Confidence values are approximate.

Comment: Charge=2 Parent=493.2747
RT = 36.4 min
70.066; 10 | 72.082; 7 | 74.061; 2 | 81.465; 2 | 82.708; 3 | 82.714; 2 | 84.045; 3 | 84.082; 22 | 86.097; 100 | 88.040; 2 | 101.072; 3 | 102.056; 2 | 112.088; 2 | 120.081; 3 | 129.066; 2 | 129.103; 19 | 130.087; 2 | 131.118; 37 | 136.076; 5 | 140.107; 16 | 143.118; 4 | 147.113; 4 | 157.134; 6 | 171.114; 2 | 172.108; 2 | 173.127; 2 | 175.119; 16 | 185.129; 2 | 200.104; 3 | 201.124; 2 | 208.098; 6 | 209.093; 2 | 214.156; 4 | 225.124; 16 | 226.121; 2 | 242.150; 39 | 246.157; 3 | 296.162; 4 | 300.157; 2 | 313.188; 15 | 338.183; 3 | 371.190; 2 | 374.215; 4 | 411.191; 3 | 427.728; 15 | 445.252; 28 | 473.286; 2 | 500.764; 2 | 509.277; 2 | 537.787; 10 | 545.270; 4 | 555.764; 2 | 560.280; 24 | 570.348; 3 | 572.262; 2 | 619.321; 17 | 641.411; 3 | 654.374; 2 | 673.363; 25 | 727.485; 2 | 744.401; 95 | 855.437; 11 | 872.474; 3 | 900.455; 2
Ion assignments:
- 175.12: y1
- 246.16: y2
- 374.22: y3
- 445.25: y4
- 560.28: y5
- 673.36: y6
- 744.40: y7
- 242.15: b2
- 313.19: b3
- 855.44: y8-NH3
- 427.73: y8-H2O++
- 225.12: b2-NH3
- 296.16: b3-NH3
- 214.16: a2
- 157.13: internal AL-CO
- 172.11: internal QA-CO
- 185.13: internal AL
- 200.10: internal QA
- 300.16: internal ALD
- 371.19: internal ALDA
- 84.05: imm Q-NH3
- 86.10: imm L/I
- 88.04: imm D
- 101.07: imm Q
- 112.09: imm R-NH3
Peptide: LQALDAQAR, very strong
Elemental formula: C41H72N14O14
Precursor error: -0.4 ppm
Intensity explained: 66%
From protein: Ras association domain-containing protein 7 (RASSF7, Q02833)
Residues: 207-215
Taxon: Homo sapiens
Observed mass: 984.535 Da

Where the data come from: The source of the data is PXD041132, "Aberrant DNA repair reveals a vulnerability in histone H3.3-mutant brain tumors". The sample originates from Homo sapiens. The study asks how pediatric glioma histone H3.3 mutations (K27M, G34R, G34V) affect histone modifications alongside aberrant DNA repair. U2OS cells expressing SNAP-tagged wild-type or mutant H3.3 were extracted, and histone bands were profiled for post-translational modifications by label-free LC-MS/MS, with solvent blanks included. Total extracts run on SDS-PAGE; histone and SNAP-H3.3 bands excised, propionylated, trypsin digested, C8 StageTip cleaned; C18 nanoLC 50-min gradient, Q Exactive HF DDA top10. Experimental condition: strain: U2OS; material: cells (histone gel bands from total extract). The proteins had been digested by trypsin. Instrument: Q Exactive HF (fragmentation by HCD).